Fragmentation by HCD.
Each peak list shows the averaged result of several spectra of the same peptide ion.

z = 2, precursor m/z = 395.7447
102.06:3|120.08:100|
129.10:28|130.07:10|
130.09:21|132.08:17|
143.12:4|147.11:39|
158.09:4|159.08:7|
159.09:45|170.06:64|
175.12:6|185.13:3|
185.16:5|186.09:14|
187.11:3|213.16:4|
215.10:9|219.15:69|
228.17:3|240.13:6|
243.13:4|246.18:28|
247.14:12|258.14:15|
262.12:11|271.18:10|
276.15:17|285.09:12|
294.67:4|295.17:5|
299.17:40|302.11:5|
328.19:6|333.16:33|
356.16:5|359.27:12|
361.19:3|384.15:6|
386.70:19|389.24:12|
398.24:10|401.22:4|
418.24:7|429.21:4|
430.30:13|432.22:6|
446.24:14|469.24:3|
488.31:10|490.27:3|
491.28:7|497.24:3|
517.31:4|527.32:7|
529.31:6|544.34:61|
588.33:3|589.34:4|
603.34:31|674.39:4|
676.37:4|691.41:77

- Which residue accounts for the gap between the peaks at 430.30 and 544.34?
  Subtraction gives 114.04, which matches the residue mass of asparagine (N) (114.04).

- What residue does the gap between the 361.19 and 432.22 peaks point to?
  The peaks are 71.03 apart, matching alanine (A) with residue mass 71.04.

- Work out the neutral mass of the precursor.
  A neutral mass of 789.475 Da follows from (m/z − 1.00728) × 2.

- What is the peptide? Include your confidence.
  VFNALVK - 0.99

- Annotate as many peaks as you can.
  120.08 [F immonium] | 129.10 [y1-H2O] | 130.09 [y1-NH3] | 147.11 [y1] | 158.09 [NA-CO internal] | 185.13 [AL internal] | 185.16 [LV-CO internal] | 186.09 [NA internal] | 213.16 [LV internal] | 219.15 [a2] | 228.17 [y2-H2O] | 246.18 [y2] | 247.14 [b2] | 262.12 [FN internal] | 299.17 [NAL internal] | 333.16 [FNA internal] | 359.27 [y3] | 361.19 [b3] | 398.24 [NALV internal] | 430.30 [y4] | 432.22 [b4] | 446.24 [FNAL internal] | 544.34 [y5] | 674.39 [y6-NH3] | 691.41 [y6]

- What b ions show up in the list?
  b2, b3 and b4.

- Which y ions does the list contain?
  y1, y2, y3, y4, y5 and y6.

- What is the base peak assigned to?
  The m/z 120.08 peak is F immonium, meaning the immonium ion of phenylalanine.